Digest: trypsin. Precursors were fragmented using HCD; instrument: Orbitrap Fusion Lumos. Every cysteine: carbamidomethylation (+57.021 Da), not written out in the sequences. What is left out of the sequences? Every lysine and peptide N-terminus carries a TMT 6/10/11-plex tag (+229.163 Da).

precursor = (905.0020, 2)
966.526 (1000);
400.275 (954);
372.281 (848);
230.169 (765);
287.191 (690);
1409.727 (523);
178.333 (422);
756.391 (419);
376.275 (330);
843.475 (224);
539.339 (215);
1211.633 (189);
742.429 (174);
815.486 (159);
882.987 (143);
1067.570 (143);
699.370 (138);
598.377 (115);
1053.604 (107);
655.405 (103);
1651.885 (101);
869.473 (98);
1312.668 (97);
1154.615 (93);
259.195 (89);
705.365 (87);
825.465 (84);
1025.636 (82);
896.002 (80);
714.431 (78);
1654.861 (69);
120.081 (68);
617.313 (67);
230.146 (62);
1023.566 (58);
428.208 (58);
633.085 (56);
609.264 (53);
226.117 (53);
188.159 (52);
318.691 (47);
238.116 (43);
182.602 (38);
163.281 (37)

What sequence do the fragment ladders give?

The precursor has m/z 905.0020 and charge 2+, which gives a neutral mass of 1807.989 Da.

Here is the y series, read from the C-terminus and starting from water plus a proton (19.018):
y1 376.275: +357.257 = K(+229.16)
y2 539.339: +163.064 = Y
y3 699.370: +160.031 = C(+57.02)
y4 756.391: +57.021 = G
y5 869.473: +113.082 = L/I
y6 966.526: +97.053 = P
y7 1067.570: +101.044 = T
y8 1154.615: +87.045 = S
y9 1211.633: +57.018 = G
y10 1312.668: +101.035 = T
y11 1409.727: +97.059 = P
Remainder from the last y ion to MH+: 399.27 = a gap that fits A + V, or G + L/I, after taking off the terminal +229.16 (order open)

The b series is read from the N-terminus and starts from a proton (1.007):
b1 287.191: +286.184 = G with the terminal +229.16
b2 400.275: +113.084 = L/I
b4 598.377: +198.102 = a gap that fits P + T (order open)
b6 742.429: +144.052 = a gap that fits G + S (order open)
b7 843.475: +101.046 = T
b9 1053.604: +210.129 = a gap that fits L/I + P (order open)

Sequence matched: GLPTGSTPLGCYK (theoretical mass 1807.991 Da). The ladders do not distinguish L from I.

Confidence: high, 99%
Peak assignments:
230.169 intact tag
259.195 a_1
287.191 b_1
372.281 a_2
376.275 y_1
400.275 b_2
539.339 y_2
598.377 b_4
699.370 y_3
705.365 y_11²⁺
714.431 a_6
742.429 b_6
756.391 y_4
815.486 a_7
825.465 b_7-H2O
843.475 b_7
869.473 y_5
896.002 prec-H2O²⁺
966.526 y_6
1053.604 b_9
1067.570 y_7
1154.615 y_8
1211.633 y_9
1312.668 y_10
1409.727 y_11